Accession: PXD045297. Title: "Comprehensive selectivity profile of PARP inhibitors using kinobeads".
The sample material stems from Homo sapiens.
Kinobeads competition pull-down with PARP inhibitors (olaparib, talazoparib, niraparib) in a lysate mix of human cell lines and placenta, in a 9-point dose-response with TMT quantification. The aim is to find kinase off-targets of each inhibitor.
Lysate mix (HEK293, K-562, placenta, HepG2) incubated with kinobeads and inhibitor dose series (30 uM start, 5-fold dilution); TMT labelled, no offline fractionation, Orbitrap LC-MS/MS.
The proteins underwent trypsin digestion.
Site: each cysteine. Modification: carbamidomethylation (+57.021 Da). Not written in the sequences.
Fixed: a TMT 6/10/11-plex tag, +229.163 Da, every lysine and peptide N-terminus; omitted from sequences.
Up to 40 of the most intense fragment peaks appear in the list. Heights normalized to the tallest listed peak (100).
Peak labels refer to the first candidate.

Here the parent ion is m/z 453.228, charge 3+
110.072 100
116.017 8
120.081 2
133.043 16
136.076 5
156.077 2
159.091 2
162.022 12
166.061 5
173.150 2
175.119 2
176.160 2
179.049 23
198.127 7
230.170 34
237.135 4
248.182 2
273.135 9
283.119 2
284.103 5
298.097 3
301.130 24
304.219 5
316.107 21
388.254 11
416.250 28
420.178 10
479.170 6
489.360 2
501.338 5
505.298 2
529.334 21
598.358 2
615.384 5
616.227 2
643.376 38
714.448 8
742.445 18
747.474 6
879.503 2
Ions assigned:
  179.05 y1
  316.11 y2
  479.17 y3
  616.23 y4
  416.25 b1
  529.33 b2
  643.38 b3
  742.45 b4
  879.50 b5
  298.10 y2-H2O
  388.25 a1
  501.34 a2
  615.38 a3
  714.45 a4
  237.14 internal VH
  273.14 internal HY-CO
  301.13 internal HY
  110.07 H immonium
  133.04 C(cam) immonium
  136.08 Y immonium
  159.09 W immonium
  230.17 tag ion
Match: WLNVHYHC (confidence 99%)
Calculated monoisotopic mass: 1356.6600 Da | Cleavages seen: 7 of 7 | Order taken from the database: none